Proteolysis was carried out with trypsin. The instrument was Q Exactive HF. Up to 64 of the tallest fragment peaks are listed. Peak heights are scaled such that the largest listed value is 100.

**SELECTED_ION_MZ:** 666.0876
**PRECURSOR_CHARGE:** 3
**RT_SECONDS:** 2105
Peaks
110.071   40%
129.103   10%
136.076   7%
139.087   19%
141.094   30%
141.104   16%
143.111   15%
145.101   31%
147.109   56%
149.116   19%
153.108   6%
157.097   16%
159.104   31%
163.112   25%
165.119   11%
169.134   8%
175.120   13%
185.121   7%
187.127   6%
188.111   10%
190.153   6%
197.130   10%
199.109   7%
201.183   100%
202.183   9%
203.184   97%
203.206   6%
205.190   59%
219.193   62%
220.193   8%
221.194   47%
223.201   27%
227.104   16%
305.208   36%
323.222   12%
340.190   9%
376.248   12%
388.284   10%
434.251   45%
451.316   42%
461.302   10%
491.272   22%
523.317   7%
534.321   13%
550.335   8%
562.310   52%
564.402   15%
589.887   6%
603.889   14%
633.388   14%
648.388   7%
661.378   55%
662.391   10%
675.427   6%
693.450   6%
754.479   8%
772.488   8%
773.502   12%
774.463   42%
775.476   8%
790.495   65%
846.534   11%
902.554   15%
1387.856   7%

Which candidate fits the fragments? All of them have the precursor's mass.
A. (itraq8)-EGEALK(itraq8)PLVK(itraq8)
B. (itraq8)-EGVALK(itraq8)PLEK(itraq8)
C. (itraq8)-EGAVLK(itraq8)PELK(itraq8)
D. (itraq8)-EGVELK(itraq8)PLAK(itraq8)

C, that is, (itraq8)-EGAVLK(itraq8)PELK(itraq8). Tally of matched b and y ions: 3 for A, 8 for B, 10 for C and 3 for D.

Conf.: near certain
Fragment annotation:
b1 434.251
y1 451.316
b2 491.272
a3 534.321
b3 562.310
y2 564.402
b6++ 603.889
a4 633.388
b4 661.378
y3-H2O 675.427
y3 693.450
y4-H2O 772.488
y9-NH3++ 773.502
b5 774.463
y4 790.495